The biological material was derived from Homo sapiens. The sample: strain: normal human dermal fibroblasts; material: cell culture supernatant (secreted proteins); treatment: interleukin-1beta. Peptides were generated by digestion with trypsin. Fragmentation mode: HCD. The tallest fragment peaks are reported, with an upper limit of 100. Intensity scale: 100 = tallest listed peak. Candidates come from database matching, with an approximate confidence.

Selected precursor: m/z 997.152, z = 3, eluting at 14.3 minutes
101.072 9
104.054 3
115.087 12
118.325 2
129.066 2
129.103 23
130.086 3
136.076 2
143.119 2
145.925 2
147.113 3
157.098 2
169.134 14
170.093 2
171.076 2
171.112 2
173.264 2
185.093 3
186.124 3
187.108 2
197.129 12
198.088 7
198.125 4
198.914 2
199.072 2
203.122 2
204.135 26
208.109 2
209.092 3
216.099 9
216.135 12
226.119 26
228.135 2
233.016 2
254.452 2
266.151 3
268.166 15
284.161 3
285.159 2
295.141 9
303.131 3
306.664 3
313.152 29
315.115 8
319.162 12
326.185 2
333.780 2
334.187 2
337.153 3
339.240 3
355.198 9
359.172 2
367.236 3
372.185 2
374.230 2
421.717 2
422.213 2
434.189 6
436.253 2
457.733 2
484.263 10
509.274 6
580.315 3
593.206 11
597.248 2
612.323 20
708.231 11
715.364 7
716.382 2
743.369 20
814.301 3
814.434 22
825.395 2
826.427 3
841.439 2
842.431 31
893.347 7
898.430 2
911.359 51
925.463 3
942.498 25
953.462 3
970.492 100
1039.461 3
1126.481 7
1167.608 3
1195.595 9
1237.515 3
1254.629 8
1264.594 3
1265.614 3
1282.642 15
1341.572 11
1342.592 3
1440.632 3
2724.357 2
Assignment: RQAQQMVQPQSPVAVSQSKPGC(cam)YDN(deam)GK
Match probability: 99%
Could also be: none close
PTMs: carbamidomethylation on C22 and deamidation on N25; Share of listed intensity explained: 88%; Backbone bonds with an ion: 18 of 26; Species: Homo sapiens
Labelled peaks:
y_1 147.113
y_2 204.135
y_3 319.162
y_4 434.189
y_5 597.248
y_7 814.301
y_8 911.359
y_9 1039.461
y_10 1126.481
y_12 1341.572
y_13 1440.632
b_4 484.263
b_5 612.323
b_5^2 306.664
b_6 743.369
b_6^2 372.185
b_7 842.431
b_7^2 421.717
b_8 970.492
b_10 1195.595
b_11 1282.642
y_1-H2O 129.103
y_1-NH3 130.086
y_2-H2O 186.124
y_2-NH3 187.108
y_8-H2O 893.347
y_11-NH3 1237.515
b_3-NH3^2 170.093
b_7-NH3 825.395
b_8-NH3 953.462
b_11-NH3 1265.614
a_6 715.364
a_7 814.434
a_8 942.498
a_10 1167.608
int(VA-CO) 143.119
int(SP-CO) 157.098
int(PV-CO) 169.134
int(VA) 171.112
int(SP) 185.093
int(PV) 197.129
int(QS-H2O) 198.088
int(QP-CO) 198.125
int(QS) 216.099
int(SK) 216.135
int(QP) 226.119
int(VQ) 228.135
int(SPV-H2O) 266.151
int(PVA) 268.166
int(SPV) 284.161
int(PQS-H2O) 295.141
int(SQS) 303.131
int(PQS) 313.152
int(PGC(cam)) 315.115
int(SPVA) 355.198
int(PVAV) 367.236
int(PQSPV) 509.274
int(PGC(cam)YD) 593.206
int(PGC(cam)YDN(deam)) 708.231
imm. Q 101.072
imm. M 104.054
imm. Y 136.076